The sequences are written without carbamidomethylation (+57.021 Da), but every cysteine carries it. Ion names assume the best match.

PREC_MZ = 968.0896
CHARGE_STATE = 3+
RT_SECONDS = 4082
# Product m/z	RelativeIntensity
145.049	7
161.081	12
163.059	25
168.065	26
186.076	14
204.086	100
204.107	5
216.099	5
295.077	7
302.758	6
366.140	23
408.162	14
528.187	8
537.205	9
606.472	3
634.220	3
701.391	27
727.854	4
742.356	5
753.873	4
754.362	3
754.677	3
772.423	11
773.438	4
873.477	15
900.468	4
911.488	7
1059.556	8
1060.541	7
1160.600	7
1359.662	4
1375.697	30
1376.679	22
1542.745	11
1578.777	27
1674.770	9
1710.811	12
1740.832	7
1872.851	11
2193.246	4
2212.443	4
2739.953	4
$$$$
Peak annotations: y7 (701.391), y8 (772.423), y9 (873.477), y10 (1059.556), y11 (1160.600), b2 (216.099), HexNAc-2H2O oxonium (168.065), HexNAc-H2O oxonium (186.076), HexNAc oxonium (204.086), HexHexNAc oxonium (366.140), Hex2HexNAc oxonium (528.187), Y0 (1375.697), Y1 (1578.777)
Possible identities: {"NTTWTAPAGTTVR with an N-glycan of about 1525 Da, composition not settled, taking the precursor as the M+2 isotope peak": "very likely, 90%"}
Measured neutral mass: 2901.247 Da

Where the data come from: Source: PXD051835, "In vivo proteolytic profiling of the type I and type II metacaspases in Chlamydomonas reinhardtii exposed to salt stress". The sample derives from Chlamydomonas reinhardtii. Sample details: material: cells; extract: N-terminal peptides enriched by strong cation exchange; mix: wild type (light label) and metacaspase mutant (heavy label). The digesting enzyme was trypsin. Acquired on Q Exactive HF with HCD.